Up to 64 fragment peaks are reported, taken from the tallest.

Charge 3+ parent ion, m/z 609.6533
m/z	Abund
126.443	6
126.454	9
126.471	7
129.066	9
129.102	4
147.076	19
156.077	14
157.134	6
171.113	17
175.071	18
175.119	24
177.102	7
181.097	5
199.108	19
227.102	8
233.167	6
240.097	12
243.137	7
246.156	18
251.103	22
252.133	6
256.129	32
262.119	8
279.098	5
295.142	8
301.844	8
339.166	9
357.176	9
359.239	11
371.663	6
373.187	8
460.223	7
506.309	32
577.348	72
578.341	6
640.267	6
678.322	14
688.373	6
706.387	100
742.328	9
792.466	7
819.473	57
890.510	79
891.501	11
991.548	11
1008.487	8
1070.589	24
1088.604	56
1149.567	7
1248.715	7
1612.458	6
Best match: SSVGFFNPTAIEAFLAR
How sure: 99%
Modifications: none | Precursor mass error: +1.0 ppm | Matched intensity: 72% | Cleavages seen: 11 of 16
Fragment matches: a2 = 147.076; PT-CO internal = 171.113; b2 = 175.071; y1 = 175.119; PT-H2O internal = 181.097; PT internal = 199.108; y2 = 246.156; b3-H2O = 256.129; FN internal = 262.119; FF internal = 295.142; y3 = 359.239; b5-H2O = 460.223; y4 = 506.309; y5 = 577.348; y6-H2O = 688.373; y6 = 706.387; y7 = 819.473; y8 = 890.510; y9 = 991.548; b10 = 1008.487; y10-H2O = 1070.589; y10 = 1088.604

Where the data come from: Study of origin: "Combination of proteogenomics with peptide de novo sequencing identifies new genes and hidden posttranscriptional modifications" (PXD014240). The material is from Sordaria macrospora. Recorded for this sample: strain: R19027 (wild type); genotype: wild type; genome: PRJNA391581; material: mycelium; time: 7 days; medium: BMM liquid medium; method: trypsin digestion, pH 8. Enzyme: trypsin.